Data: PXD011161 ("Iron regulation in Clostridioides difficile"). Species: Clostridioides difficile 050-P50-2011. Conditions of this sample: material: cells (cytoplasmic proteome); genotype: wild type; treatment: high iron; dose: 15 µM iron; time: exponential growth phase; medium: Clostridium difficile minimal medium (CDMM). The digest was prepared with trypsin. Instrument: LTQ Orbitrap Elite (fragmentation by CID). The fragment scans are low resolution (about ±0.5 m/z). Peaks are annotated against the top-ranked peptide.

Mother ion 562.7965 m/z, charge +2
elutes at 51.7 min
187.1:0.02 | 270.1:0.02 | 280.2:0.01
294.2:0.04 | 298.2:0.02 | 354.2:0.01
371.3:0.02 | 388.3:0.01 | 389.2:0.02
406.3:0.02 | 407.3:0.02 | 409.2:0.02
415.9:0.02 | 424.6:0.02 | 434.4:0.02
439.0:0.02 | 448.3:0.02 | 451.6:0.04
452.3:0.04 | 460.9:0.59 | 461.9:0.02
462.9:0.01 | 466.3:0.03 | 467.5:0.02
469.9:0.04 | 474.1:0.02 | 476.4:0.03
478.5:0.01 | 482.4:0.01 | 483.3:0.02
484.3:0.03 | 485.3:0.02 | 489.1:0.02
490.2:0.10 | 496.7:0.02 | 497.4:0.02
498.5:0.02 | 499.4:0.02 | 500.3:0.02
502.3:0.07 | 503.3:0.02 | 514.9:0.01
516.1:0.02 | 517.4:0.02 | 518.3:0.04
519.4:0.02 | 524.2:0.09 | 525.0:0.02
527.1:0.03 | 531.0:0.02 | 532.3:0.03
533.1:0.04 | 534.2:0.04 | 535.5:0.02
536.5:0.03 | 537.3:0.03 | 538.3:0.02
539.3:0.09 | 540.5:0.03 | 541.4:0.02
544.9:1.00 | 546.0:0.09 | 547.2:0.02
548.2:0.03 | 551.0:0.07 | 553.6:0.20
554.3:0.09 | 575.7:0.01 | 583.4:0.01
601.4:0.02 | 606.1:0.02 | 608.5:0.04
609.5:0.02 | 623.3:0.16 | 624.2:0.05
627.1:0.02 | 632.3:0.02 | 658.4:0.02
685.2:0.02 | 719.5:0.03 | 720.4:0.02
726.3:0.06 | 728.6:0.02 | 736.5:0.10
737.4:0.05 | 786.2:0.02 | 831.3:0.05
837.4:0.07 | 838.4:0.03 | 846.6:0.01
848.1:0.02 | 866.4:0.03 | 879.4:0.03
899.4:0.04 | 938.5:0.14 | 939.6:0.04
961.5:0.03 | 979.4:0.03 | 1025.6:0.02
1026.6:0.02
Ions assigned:
m/z 294.2: y2
m/z 460.9: y8-H2O++
m/z 484.3: b5-H2O
m/z 502.3: b5
m/z 503.3: b5 13C
m/z 524.2: y4
m/z 525.0: y4 13C
m/z 553.6: p-H2O++
m/z 601.4: b6
m/z 623.3: y5
m/z 624.2: y5 13C
m/z 736.5: y6
m/z 737.4: y6 13C
m/z 831.3: b8
m/z 837.4: y7
m/z 838.4: y7 13C
m/z 938.5: y8
m/z 939.6: y8 13C
m/z 1025.6: y9
Ranking:
1) VSTTLVDDFK (confidence 99%)
Share of listed intensity explained: 36%
Backbone bonds with an ion: 7 of 9
Observed mass: 1123.578 Da
Order taken from the database: F9-K10